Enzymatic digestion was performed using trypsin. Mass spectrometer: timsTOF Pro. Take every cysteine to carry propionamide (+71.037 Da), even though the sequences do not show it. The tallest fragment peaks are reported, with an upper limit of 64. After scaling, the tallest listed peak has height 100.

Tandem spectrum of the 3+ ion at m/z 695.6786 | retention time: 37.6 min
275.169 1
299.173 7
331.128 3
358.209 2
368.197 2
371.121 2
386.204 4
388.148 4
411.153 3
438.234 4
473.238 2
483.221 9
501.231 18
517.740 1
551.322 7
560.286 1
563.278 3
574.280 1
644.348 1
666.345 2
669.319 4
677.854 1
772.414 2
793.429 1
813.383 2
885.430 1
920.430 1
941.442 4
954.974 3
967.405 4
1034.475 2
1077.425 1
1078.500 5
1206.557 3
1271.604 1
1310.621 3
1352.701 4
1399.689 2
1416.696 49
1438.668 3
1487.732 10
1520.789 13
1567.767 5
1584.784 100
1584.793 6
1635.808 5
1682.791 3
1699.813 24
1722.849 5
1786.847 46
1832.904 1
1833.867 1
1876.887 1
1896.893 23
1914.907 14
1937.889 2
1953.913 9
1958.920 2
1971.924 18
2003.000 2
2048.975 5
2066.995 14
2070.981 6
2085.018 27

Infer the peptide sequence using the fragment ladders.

Since the precursor at m/z 695.6786 has charge 3+, its neutral mass is 2084.014 Da.

The y-ion series, read from the C-terminus, with a start of 19.018 (water plus a proton):
y2 275.169: +256.151 = a gap (could be K + Q, in either order)
y3 438.234: +163.065 = Y
y4 551.322: +113.088 = L/I
y5 666.345: +115.023 = D
y6 813.383: +147.038 = M(+15.99)
y7 941.442: +128.059 = Q
y8 1078.500: +137.058 = H
y9 1206.557: +128.057 = Q
y11 1416.696: +210.139 = a gap (could be L/I + P, in either order)
y12 1487.732: +71.036 = A
y13 1584.784: +97.052 = P
y14 1699.813: +115.029 = D
y15 1786.847: +87.034 = S
y16 1914.907: +128.060 = Q
y17 1971.924: +57.017 = G
From the final y ion to the full peptide (MH+): 113.10 = L/I

Reading the b ions from the N-terminus, with a proton (1.007) as the start:
b? 299.173: +298.166 = a stretch that the mass alone does not identify
b? 386.204: +87.031 = S
b? 501.231: +115.027 = D
b? 669.319: +168.088 = a gap (could be A + P, in either order)

Combined: LGQSDPA<gap 210.139>QHQM[+15.9949]DLY<gap 256.151>. These steps give only the mass of each gap. L is written for L/I.

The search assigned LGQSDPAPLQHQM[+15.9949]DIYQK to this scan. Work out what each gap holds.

Gap 210.139 -> PL (210.137)
Gap 256.151 -> QK (256.154)
Its calculated mass is 2084.000 Da, and the precursor gives 2084.014.

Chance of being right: 99%
Peak labels: 275.17 y2, 438.23 y3, 551.32 y4, 666.35 y5, 813.38 y6, 941.44 y7, 1078.50 y8, 1206.56 y9, 1416.70 y11, 1487.73 y12, 1584.78 y13, 1699.81 y14, 1786.85 y15, 1914.91 y16, 1971.92 y17, 299.17 b3, 386.20 b4, 501.23 b5, 669.32 b7, 1352.70 y11-CH4SO, 1520.79 y13-CH4SO, 1567.77 y13-NH3, 1635.81 y14-CH4SO, 1682.79 y14-NH3, 1722.85 y15-CH4SO, 1896.89 y16-H2O, 1953.91 y17-H2O, 368.20 b4-H2O, 483.22 b5-H2O, 358.21 a4, 473.24 a5, 2085.02 precursor, 388.15 internal GQSD, 644.35 internal PAPLQH